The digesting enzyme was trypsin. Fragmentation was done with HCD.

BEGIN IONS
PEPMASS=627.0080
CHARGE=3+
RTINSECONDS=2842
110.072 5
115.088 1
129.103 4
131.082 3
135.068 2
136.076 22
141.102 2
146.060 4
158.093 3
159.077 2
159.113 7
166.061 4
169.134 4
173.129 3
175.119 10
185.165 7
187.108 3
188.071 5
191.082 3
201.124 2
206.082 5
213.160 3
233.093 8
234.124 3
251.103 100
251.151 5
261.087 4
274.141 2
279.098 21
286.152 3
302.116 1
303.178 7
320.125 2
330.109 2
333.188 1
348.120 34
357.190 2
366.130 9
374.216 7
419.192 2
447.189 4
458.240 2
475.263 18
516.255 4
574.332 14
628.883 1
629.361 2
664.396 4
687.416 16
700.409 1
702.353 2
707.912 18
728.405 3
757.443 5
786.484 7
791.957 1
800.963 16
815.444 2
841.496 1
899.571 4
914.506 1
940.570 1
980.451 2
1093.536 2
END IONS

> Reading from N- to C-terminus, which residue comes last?
It is arginine (R).

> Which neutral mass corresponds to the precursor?
That works out to 1878.002 Da: (m/z − 1.00728) × 3.

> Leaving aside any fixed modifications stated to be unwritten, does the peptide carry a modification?
No modification to report.

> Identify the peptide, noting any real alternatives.
DYSVSANSRIVIVTAGAR
Probability correct: 0.99
Close rivals: none close

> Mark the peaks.
y1 (175.119), y3 (303.178), y4 (374.216), y5 (475.263), y6 (574.332), y7 (687.416), y8 (786.484), y9 (899.571), y12^2 (628.883), y13^2 (664.396), y14^2 (707.912), y15^2 (757.443), y16^2 (800.963), b2 (279.098), b3 (366.130), b9 (980.451), b10 (1093.536), y1-17 (158.093), y3-17 (286.152), y4-17 (357.190), y5-17 (458.240), y16-18^2 (791.957), b2-18 (261.087), b3-18 (348.120), b4-18 (447.189), a2 (251.103), int SA-28 (131.082), int SA (159.077), int SV-28 (159.113), int VT-28 (173.129), int IV-28 (185.165), int SV (187.108), int VT (201.124), int IV (213.160), int SVS (274.141), immonium Y (136.076)

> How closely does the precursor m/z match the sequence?
Expected m/z 627.0059; deviation +3.3 ppm.